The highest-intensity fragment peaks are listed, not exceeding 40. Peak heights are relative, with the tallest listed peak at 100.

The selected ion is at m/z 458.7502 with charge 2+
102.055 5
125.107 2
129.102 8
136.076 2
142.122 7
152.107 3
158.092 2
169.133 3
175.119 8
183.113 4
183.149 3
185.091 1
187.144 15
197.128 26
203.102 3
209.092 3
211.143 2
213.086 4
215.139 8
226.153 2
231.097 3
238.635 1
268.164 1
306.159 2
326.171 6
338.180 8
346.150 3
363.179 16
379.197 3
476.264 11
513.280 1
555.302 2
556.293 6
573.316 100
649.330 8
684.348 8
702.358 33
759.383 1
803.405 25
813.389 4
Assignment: LTEPLGMR (almost certain)
Calculated mass: 915.4848 Da
Intensity explained: 82%
Backbone bonds with an ion: 7 of 7
Stretches of unproven order: none
Fragment ions: 175.119: y1, 306.159: y2, 363.179: y3, 476.264: y4, 238.635: y4 2+, 573.316: y5, 702.358: y6, 803.405: y7, 215.139: b2, 158.092: y1-NH3, 346.150: y3-NH3, 556.293: y5-NH3, 684.348: y6-H2O, 197.128: b2-H2O, 326.171: b3-H2O, 187.144: a2, 183.149: int PL-CO, 203.102: int TE-CO, 211.143: int PL, 213.086: int TE-H2O, 231.097: int TE, 268.164: int PLG, 102.055: imm E

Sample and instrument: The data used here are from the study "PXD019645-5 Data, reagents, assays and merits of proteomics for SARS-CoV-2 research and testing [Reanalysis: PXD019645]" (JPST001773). enzyme=trypsin. Spectra from Orbitrap Fusion Lumos.